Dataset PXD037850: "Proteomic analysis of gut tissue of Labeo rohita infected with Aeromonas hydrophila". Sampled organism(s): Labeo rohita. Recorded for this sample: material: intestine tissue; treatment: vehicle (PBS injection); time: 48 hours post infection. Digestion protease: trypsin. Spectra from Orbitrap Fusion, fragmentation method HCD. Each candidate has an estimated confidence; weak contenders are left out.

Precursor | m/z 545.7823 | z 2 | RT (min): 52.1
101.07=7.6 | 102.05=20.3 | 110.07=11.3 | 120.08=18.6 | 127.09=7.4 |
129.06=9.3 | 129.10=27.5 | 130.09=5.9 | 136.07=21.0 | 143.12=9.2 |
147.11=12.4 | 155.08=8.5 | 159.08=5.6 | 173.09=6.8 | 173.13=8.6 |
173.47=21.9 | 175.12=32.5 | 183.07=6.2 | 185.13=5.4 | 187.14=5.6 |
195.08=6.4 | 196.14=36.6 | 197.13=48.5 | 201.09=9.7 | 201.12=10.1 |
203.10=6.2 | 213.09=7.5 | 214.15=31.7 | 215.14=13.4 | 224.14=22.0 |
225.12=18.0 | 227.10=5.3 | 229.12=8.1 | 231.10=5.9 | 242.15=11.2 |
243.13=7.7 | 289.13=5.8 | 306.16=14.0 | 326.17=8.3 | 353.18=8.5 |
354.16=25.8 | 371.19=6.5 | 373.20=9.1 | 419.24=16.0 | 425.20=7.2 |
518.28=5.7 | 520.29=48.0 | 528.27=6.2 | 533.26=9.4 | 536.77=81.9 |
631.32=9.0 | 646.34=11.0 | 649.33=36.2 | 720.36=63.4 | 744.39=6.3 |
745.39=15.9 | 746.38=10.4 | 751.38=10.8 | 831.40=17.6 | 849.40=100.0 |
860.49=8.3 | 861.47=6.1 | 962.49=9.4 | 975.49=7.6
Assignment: QLEAETLMR (99%)
Molecular formula: C45H79N13O16S | Theoretical neutral mass: 1089.5488 Da | Bond coverage: 8 of 8 | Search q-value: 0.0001 | Measured neutral mass: 1089.550 Da | Stretches of unproven order: none
Matched peaks:
101.07 → a1
102.05 → imm E
173.09 → int. EA-CO
175.12 → y1
183.07 → int. EA-H2O
187.14 → int. TL-CO
197.13 → int. TL-H2O
201.09 → int. EA
203.10 → int. ET-CO
213.09 → int. ET-H2O
214.15 → a2
215.14 → int. TL
224.14 → b2-H2O
225.12 → b2-NH3
231.10 → int. ET
242.15 → b2
243.13 → int. LE
289.13 → y2-NH3
306.16 → y2
353.18 → b3-H2O
354.16 → b3-NH3
371.19 → b3
419.24 → y3
425.20 → b4-NH3
520.29 → y4
536.77 → precursor-H2O^2+
631.32 → y5-H2O
649.33 → y5
720.36 → y6
831.40 → y7-H2O
849.40 → y7
962.49 → y8